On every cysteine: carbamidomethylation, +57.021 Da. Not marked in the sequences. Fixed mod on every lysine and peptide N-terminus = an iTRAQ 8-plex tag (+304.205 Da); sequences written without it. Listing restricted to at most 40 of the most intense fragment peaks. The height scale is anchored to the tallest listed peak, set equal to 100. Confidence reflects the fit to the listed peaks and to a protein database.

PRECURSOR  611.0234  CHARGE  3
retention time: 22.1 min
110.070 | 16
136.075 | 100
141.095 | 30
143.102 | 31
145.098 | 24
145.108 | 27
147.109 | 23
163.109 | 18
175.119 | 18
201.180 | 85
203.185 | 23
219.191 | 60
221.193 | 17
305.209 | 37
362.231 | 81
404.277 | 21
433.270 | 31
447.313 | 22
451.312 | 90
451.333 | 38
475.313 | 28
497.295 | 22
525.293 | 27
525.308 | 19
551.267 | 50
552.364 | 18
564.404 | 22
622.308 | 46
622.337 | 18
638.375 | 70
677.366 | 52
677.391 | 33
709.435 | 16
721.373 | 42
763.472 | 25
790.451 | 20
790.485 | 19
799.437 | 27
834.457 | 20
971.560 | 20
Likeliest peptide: GYLLYGPPGTGK (75%)
Peaks accounted for:
y1	451.312
b1	362.231
b2	525.293
b3	638.375
b6	971.560
a2	497.295
Y immonium	136.075
cleaved tag	305.209

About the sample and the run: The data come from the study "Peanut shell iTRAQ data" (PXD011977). Sample organism: Arachis hypogaea. Conditions of this sample: run type: fraction series; material: shell; extract: high-pH reversed-phase peptide fraction; itraq channels: mixed treatment conditions. Digestion enzyme: trypsin. Spectra were acquired on TripleTOF 5600.